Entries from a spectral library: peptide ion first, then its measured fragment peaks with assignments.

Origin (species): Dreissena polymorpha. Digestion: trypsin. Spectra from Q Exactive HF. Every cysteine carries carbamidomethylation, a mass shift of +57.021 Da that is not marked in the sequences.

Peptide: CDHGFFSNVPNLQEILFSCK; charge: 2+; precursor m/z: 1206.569
168.066 14
175.119 11
195.087 9 internal-HG
204.087 31
212.103 13 internal-PN
242.150 10 internal-LQ
307.143 36 y2
325.186 17 internal-PNL
338.109 12
394.175 52 y3
395.114 15 b3-H2O
413.123 30 b3
453.246 12 internal-PNLQ
470.145 31 b4
541.244 43 y4
564.281 12
581.302 22
589.215 24 a5
617.213 38 b5
654.329 43 y5
694.385 17
736.286 13 a6
764.283 31 b6
767.420 21 y6
789.370 11
807.471 10
895.467 16
947.349 13 b8-H2O
948.336 6 b8-NH3
965.358 33 b8
1036.429 20 a9
1046.412 11 b9-H2O
1047.405 22 b9-NH3
1064.423 100 b9
1197.573 12
1347.706 74
1446.757 11
1644.712 10
1647.850 14
1648.876 11
Reliability: highly likely, 90%